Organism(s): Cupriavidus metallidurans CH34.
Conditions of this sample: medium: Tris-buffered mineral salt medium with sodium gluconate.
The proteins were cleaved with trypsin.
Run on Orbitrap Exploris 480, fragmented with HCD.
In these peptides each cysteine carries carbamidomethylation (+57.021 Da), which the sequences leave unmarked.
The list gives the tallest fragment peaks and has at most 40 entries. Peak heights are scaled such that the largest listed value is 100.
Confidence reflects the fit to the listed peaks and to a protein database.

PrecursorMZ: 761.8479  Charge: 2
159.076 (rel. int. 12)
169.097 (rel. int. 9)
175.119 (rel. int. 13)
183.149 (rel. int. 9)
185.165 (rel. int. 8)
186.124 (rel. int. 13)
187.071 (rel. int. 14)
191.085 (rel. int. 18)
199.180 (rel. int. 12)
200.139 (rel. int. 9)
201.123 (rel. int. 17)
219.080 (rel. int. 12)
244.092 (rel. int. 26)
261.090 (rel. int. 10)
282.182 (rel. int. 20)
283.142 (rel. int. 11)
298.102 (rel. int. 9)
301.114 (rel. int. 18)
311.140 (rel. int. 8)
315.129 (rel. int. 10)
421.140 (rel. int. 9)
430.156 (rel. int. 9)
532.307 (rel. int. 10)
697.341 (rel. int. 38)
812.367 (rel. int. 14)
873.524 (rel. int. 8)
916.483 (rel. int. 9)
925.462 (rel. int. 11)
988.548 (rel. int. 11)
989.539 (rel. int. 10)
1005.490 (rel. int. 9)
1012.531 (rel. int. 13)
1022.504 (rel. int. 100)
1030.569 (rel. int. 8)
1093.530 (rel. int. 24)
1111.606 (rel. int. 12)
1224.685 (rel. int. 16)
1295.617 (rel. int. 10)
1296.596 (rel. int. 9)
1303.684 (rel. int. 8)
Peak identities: a2 = 159.076 | internal-AP = 169.097 | y1 = 175.119 | b2 = 187.071 | internal-NE = 244.092 | internal-APL = 282.182 | b3 = 301.114 | internal-ANE = 315.129 | b4 = 430.156 | y5 = 697.341 | y6 = 812.367 | y8 = 1022.504
Candidates, best first: {"DANEAPLDFNNFR": "near certain"}
PTMs: none; Monoisotopic mass: 1521.6848 Da; Share of listed intensity explained: 48%; Species: Cupriavidus metallidurans; Precursor neutral mass: 1521.681 Da; Residues whose order the peaks leave open: D1-A2, P6-L7, F9-F12